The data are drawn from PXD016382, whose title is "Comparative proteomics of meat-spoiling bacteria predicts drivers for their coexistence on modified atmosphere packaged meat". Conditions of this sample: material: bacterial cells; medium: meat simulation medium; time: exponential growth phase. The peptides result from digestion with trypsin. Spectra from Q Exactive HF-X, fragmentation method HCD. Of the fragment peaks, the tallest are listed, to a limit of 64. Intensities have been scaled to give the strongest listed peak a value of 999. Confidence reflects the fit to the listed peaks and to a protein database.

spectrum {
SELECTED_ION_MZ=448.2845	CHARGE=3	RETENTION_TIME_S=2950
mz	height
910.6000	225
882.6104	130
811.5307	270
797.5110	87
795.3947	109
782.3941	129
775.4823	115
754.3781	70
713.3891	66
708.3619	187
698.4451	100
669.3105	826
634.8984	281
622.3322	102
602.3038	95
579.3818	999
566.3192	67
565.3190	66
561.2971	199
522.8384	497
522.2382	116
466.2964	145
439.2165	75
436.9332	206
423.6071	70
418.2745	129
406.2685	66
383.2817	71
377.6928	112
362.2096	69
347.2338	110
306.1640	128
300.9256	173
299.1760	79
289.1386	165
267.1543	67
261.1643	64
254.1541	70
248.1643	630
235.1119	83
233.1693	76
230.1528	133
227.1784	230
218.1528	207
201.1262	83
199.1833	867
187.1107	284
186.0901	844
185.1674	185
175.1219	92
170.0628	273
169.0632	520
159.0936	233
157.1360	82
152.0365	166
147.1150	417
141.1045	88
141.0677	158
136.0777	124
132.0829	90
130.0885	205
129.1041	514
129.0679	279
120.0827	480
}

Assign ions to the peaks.
m/z 579.38: y10²⁺
m/z 186.09: b2
m/z 248.16: y2
m/z 169.06: b2-NH3
m/z 129.10: y1-H2O
m/z 522.84: y9²⁺
m/z 120.08: Imm-F
m/z 147.12: y1
m/z 634.90: y11-NH3²⁺
m/z 130.09: y1-NH3
m/z 466.30: y8²⁺
m/z 230.15: y2-H2O
m/z 418.27: y4
m/z 775.48: y7
m/z 347.23: y3
m/z 201.13: y4-NH3²⁺
m/z 299.18: b3
m/z 383.28: internal LIR

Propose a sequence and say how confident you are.
GQLIRPFLAVTK (almost certain)